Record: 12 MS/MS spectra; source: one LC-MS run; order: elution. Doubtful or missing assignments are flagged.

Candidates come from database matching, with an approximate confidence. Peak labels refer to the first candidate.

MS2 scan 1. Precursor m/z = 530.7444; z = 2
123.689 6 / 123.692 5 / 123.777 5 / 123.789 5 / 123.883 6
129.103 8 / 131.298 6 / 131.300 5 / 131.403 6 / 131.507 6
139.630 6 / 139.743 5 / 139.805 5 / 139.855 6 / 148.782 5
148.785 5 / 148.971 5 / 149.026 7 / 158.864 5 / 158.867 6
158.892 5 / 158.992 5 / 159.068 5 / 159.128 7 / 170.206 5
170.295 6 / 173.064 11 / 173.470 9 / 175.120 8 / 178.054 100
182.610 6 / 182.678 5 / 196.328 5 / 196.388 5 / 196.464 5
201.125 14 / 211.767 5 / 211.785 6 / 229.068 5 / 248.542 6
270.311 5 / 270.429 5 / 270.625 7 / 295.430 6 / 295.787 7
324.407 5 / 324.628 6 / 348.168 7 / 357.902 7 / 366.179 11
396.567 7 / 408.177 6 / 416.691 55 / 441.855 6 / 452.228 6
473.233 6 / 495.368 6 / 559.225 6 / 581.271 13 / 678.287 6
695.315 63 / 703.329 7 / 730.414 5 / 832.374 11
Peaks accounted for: 695.32 is y5; 416.69 is y6++; 201.13 is a2; 581.27 is y4; 832.37 is y6; 366.18 is b3; 175.12 is y1; 348.17 is b3-H2O; 408.18 is y6-NH3++; 678.29 is y5-NH3; 452.23 is y3; 473.23 is y7++
Likeliest peptide: DLHNEYNR, 0.99
Modified residues: none
Precursor error: +0.8 ppm
Backbone bonds with an ion: 6 of 7
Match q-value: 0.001
Order taken from the database: Y6-N7

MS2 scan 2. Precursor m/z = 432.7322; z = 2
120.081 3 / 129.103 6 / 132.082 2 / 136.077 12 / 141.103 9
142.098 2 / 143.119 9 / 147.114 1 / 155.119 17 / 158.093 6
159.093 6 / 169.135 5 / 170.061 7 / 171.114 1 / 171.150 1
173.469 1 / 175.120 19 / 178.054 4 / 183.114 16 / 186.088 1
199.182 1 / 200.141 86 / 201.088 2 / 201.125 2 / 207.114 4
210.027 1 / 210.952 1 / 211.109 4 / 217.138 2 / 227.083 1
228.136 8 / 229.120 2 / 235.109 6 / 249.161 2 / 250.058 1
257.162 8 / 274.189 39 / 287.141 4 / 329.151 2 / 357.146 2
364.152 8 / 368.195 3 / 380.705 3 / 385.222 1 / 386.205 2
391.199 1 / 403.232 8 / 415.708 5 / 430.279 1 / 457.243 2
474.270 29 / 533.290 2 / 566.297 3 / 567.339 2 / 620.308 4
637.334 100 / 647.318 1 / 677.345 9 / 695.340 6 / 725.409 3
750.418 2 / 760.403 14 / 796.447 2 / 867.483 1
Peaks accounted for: 637.33 is y5; 200.14 is a2; 274.19 is y2; 474.27 is y4; 175.12 is y1; 136.08 is immonium Y; 364.15 is YAE internal; 228.14 is b2; 257.16 is y2-NH3; 403.23 is y3; 235.11 is YA internal; 158.09 is y1-NH3; 620.31 is y5-NH3; 207.11 is YA-CO internal; 211.11 is b2-NH3; 457.24 is y4-NH3; 750.42 is y6; 201.13 is EV-CO internal; 201.09 is AE internal; 229.12 is EV internal; 386.21 is y3-NH3; 391.20 is b3; 385.22 is y3-H2O
Likeliest peptide: NIYAEVR, 0.99
Modified residues: none
Precursor error: -0.3 ppm
Backbone bonds with an ion: 6 of 6
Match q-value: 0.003
Order taken from the database: none

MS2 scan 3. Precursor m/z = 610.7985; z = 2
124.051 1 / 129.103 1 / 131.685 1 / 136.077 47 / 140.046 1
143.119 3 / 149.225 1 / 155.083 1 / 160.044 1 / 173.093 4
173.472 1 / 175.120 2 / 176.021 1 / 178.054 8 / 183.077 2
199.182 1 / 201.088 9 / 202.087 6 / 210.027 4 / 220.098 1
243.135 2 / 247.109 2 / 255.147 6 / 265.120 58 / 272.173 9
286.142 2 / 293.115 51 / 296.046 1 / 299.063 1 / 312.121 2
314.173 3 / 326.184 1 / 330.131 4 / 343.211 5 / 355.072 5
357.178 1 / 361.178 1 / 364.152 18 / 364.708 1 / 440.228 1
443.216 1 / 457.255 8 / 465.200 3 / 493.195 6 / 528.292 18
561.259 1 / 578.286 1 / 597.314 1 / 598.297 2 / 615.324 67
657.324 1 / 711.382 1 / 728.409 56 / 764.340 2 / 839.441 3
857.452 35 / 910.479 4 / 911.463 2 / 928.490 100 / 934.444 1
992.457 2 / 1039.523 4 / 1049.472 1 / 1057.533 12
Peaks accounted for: 928.49 is y9; 615.32 is y6; 265.12 is a2; 728.41 is y7; 293.12 is b2; 136.08 is immonium Y; 857.45 is y8; 528.29 is y5; 364.15 is b3; 1057.53 is y10; 201.09 is EA internal; 272.17 is y2; 457.26 is y4; 493.20 is b4; 255.15 is y2-NH3; 343.21 is y3; 1039.52 is y10-H2O; 330.13 is EAE internal; 173.09 is EA-CO internal; 910.48 is y9-H2O; 314.17 is AEL internal; 839.44 is y8-H2O; 465.20 is a4; 312.12 is EAE-H2O internal; 911.46 is y9-NH3; 175.12 is y1; 598.30 is y6-NH3; 243.14 is EL internal; 183.08 is EA-H2O internal; 711.38 is y7-NH3; 326.18 is y3-NH3; 440.23 is y4-NH3; 364.71 is y7++; 443.22 is EAEL internal; 597.31 is y6-H2O
Likeliest peptide: YEAELSANAPR, 0.99
Modified residues: none
Precursor error: -0.7 ppm
Backbone bonds with an ion: 10 of 10
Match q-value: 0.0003
Order taken from the database: none

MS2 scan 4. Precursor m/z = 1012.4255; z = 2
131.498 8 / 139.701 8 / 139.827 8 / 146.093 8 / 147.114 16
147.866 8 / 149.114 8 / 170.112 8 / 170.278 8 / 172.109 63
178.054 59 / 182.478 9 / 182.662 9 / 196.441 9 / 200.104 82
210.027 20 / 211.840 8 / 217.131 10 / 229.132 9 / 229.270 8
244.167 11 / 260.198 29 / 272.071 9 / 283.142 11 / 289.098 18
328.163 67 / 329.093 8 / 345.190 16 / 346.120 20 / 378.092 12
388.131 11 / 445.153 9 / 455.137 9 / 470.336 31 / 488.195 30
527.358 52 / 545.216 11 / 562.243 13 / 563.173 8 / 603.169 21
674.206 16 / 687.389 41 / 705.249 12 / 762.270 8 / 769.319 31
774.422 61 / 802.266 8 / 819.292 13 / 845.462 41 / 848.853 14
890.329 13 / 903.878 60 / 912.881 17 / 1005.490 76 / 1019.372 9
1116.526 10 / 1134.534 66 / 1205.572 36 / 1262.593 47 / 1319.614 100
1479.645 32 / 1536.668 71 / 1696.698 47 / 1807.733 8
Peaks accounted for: 1319.61 is y13; 200.10 is b2; 1005.49 is y9; 1536.67 is y15; 328.16 is b3; 1134.53 is y10; 172.11 is a2; 774.42 is y7; 903.88 is y17-H2O++; 527.36 is y5; 1696.70 is y16; 1262.59 is y12; 687.39 is y6; 845.46 is y8; 1205.57 is y11; 1479.65 is y14; 470.34 is y4; 488.20 is b4; 260.20 is y2; 346.12 is QC(cam)G internal; 289.10 is QC(cam) internal; 912.88 is y17++; 147.11 is y1; 848.85 is y16++; 890.33 is b9; 819.29 is b8; 378.09 is C(cam)GC(cam) internal; 705.25 is b6; 545.22 is b5; 1116.53 is y10-H2O; 1019.37 is b10; 1807.73 is y17-NH3; 802.27 is b8-NH3; 762.27 is b7
Likeliest peptide: (cam)-AAQC(cam)GC(cam)GGAEC(cam)ASC(cam)GPILK, 0.70

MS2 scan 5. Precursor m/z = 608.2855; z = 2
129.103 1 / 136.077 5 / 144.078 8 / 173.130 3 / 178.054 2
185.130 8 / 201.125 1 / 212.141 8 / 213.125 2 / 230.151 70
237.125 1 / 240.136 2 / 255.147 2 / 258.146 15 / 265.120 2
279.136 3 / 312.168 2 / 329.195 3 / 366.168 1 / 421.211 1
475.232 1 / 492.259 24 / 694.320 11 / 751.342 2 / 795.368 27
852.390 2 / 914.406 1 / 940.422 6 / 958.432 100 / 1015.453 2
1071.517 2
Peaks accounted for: 958.43 is y8; 230.15 is a2; 795.37 is y7; 492.26 is y4; 258.15 is b2; 694.32 is y6; 940.42 is y8-H2O; 136.08 is immonium Y; 329.20 is y3; 1071.52 is y9; 255.15 is y2-NH3; 240.14 is b2-H2O; 312.17 is y3-NH3; 265.12 is YT internal; 421.21 is b3; 237.13 is YT-CO internal; 475.23 is y4-NH3
Likeliest peptide: (cam)-SIYTSDYGPR, 0.80

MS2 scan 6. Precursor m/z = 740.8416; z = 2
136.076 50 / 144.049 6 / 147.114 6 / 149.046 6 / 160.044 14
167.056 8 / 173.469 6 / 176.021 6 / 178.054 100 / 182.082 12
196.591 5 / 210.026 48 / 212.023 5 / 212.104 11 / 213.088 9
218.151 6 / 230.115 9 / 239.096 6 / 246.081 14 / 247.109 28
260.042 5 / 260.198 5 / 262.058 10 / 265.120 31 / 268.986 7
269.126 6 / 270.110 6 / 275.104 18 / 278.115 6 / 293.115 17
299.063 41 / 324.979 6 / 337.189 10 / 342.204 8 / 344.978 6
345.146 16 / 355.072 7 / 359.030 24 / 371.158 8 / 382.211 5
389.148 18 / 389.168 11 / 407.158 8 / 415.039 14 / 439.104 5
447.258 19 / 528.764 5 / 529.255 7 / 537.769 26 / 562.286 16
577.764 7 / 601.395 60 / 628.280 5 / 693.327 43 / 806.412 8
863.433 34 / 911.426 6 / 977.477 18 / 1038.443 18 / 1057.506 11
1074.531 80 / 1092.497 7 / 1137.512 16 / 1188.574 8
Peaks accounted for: 1074.53 is y10; 136.08 is immonium Y; 693.33 is y6; 863.43 is y8; 265.12 is a2; 537.77 is y10++; 447.26 is y4; 275.10 is b2-H2O; 977.48 is y9; 389.15 is b3-H2O; 293.12 is b2; 562.29 is y5; 1057.51 is y10-NH3; 212.10 is NP internal; 230.12 is TQ internal; 806.41 is y7; 407.16 is b3; 1188.57 is y11; 529.26 is y10-NH3++; 147.11 is y1; 278.12 is YN internal; 218.15 is y2; 269.13 is PNG internal; 528.76 is y10-H2O++; 628.28 is PNGIMD internal; 382.21 is PNGI internal
Likeliest peptide: EYNPNGIMDTQAK, 0.99
Modified residues: none
Precursor error: +1.5 ppm
Backbone bonds with an ion: 10 of 12
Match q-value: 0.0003
Order taken from the database: E1-Y2, T10-Q11

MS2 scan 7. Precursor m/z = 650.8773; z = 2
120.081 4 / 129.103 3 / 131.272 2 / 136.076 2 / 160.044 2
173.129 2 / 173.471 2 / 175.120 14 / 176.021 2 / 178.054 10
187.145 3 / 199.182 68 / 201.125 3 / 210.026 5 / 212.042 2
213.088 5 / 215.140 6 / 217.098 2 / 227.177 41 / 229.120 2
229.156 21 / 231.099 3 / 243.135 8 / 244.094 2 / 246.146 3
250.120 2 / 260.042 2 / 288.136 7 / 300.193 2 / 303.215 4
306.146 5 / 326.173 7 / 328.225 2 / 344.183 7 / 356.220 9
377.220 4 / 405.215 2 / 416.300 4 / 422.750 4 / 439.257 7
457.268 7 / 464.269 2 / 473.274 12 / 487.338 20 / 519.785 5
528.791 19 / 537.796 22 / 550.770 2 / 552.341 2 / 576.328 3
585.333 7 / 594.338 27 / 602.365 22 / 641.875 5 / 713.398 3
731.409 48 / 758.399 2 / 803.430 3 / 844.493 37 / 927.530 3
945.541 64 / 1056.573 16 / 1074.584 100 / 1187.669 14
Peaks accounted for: 1074.58 is y9; 199.18 is a2; 945.54 is y8; 731.41 is y6; 227.18 is b2; 844.49 is y7; 594.34 is y10++; 537.80 is y9++; 602.37 is y5; 487.34 is y4; 528.79 is y9-H2O++; 1056.57 is y9-H2O; 1187.67 is y10; 175.12 is y1; 473.27 is y8++; 356.22 is b3; 243.14 is LE internal; 457.27 is b4; 439.26 is b4-H2O; 585.33 is y5-NH3; 344.18 is LET internal; 326.17 is LET-H2O internal; 215.14 is TL internal; 641.88 is precursor-H2O++; 213.09 is ET-H2O internal; 422.75 is y7++; 416.30 is y3; 303.22 is y2; 231.10 is ET internal; 187.15 is TL-CO internal; 927.53 is y8-H2O; 713.40 is y6-H2O; 328.23 is a3; 552.34 is b5-H2O; 464.27 is y8-H2O++
Likeliest peptide: ILETLEDALKR, 0.99
Modified residues: none
Precursor error: +0.2 ppm
Backbone bonds with an ion: 10 of 10
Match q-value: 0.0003
Order taken from the database: none

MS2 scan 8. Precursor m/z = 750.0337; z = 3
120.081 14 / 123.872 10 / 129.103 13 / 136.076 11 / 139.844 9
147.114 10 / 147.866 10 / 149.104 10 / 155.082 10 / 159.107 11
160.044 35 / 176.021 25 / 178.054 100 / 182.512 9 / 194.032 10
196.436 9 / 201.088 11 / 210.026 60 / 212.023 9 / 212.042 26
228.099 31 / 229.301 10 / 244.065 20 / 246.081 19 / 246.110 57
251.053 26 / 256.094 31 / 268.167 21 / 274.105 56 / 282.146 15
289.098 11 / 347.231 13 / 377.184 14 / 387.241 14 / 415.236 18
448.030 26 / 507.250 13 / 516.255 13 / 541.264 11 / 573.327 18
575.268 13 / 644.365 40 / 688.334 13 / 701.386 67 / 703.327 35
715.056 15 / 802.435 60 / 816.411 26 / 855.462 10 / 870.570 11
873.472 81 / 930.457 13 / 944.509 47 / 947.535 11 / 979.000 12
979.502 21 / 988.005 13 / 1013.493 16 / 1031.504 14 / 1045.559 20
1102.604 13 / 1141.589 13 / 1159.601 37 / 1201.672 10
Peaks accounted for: 873.47 is y9; 701.39 is y7; 802.44 is y8; 246.11 is a2; 274.11 is b2; 944.51 is y10; 644.37 is y6; 1159.60 is y12; 703.33 is PGLFC(cam)Q internal; 256.09 is b2-H2O; 268.17 is PGL internal; 979.50 is y19-NH3++; 1045.56 is y11; 415.24 is PGLF internal; 120.08 is immonium F; 688.33 is b6; 1141.59 is y12-H2O; 347.23 is y3; 575.27 is PGLFC(cam) internal; 129.10 is y1-H2O; 988.01 is y19++; 979.00 is y19-H2O++; 201.09 is AE internal; 541.26 is b5; 289.10 is C(cam)Q internal; 855.46 is y9-H2O; 147.11 is y1; 155.08 is PG internal
Likeliest peptide: (cam)-SEPGLFC(cam)QINTAATGPAETVK, 0.65; alternatively SE(cam)PGLFC(cam)QINTAATGPAETVK, 0.05
Same sequence; the site is what is uncertain.

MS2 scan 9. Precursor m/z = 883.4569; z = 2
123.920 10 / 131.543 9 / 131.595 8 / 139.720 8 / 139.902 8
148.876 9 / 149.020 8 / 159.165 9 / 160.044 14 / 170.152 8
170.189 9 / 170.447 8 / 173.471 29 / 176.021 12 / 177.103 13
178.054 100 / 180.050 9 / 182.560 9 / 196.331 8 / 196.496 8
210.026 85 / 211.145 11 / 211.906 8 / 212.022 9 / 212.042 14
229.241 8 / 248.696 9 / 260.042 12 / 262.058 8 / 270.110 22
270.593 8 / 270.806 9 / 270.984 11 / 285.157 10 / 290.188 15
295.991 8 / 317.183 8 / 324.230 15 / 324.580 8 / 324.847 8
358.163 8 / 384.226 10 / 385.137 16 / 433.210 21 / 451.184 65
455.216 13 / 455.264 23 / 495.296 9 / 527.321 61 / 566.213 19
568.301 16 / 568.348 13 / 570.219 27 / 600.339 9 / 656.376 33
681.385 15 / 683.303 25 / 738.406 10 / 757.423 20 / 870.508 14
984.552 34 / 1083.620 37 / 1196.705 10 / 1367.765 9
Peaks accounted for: 1083.62 is y10; 984.55 is y9; 656.38 is y6; 570.22 is b5; 683.30 is b6; 270.11 is b2; 757.42 is y7; 870.51 is y8; 384.23 is GNIV internal; 1196.71 is y11; 285.16 is GNI internal; 1367.77 is y13
Likeliest peptide: (cam)-DPEGNIVNLTPAEIAR, 0.70

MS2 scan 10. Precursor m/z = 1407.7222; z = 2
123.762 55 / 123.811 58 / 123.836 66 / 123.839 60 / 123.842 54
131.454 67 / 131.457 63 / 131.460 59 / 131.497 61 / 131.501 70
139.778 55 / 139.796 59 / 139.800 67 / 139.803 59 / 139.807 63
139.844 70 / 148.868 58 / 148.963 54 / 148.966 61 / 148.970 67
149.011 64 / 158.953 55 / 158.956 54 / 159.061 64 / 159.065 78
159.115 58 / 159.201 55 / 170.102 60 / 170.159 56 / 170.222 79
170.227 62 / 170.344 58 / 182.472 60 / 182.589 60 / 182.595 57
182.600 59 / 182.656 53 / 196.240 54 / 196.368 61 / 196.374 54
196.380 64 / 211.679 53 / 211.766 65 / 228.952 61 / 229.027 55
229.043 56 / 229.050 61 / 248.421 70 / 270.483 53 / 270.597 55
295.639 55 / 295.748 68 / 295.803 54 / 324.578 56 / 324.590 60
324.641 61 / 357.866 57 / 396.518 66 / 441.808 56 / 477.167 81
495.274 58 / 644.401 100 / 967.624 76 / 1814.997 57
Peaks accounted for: 644.40 is y6; 967.62 is y9; 1815.00 is y17
Likeliest peptide: NISALEAGEDPYGVESNTPIIGLDLVK, 0.60

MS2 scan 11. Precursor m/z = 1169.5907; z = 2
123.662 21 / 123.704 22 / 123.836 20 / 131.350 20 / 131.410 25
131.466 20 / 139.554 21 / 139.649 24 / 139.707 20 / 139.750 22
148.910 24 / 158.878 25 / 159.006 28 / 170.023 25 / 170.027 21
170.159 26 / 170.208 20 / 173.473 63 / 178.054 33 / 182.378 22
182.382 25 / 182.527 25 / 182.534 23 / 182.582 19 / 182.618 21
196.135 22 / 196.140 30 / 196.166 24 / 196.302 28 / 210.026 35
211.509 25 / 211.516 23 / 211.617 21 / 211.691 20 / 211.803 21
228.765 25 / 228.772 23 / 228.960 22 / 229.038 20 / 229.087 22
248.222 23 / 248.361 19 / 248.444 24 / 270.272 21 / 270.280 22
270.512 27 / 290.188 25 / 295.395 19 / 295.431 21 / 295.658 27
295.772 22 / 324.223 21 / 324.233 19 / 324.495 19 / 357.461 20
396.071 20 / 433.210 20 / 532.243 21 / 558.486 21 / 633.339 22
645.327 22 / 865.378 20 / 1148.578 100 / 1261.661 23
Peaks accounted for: 1148.58 is y10; 290.19 is a3; 1261.66 is y11; 633.34 is y5; 433.21 is b4; 865.38 is b8
Likeliest peptide: GFIDPGDYVIIPTPGYPPYTR, 0.75

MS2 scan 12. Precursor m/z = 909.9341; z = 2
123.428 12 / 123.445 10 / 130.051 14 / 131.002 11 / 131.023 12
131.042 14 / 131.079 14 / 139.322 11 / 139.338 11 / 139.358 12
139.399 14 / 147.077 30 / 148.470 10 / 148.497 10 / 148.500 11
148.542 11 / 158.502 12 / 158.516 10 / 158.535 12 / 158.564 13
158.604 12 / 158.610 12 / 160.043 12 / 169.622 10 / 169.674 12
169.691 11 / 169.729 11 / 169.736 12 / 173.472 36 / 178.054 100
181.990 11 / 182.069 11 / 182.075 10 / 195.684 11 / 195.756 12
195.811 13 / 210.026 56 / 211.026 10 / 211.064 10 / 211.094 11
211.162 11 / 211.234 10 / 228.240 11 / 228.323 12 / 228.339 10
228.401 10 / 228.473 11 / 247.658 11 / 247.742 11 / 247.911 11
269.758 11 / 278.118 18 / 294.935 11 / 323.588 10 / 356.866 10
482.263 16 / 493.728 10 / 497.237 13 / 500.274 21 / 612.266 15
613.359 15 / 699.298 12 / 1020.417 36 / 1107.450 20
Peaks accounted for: 1020.42 is y9; 147.08 is y1; 500.27 is b5; 1107.45 is y10; 278.12 is y2; 482.26 is b5-H2O; 613.36 is b6; 130.05 is y1-NH3
Likeliest peptide: EVSLAIVSPGNLDDMMQ, 0.90
Modified residues: none
Precursor error: -0.2 ppm
Backbone bonds with an ion: 6 of 16
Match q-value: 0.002
Order taken from the database: E1-A5, P9-M15

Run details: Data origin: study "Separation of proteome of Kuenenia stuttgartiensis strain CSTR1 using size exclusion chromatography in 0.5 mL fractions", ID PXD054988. Biological source: Candidatus Kuenenia stuttgartensis. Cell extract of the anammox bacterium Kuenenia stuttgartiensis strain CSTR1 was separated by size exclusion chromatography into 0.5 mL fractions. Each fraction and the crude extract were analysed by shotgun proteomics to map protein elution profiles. The sample: run type: fraction series; strain: CSTR1; material: cell extract; extract: size exclusion fraction F17 (0.5 mL); fraction: F17. Cleaved with trypsin. Acquisition details: instrument Orbitrap Fusion, fragmentation HCD.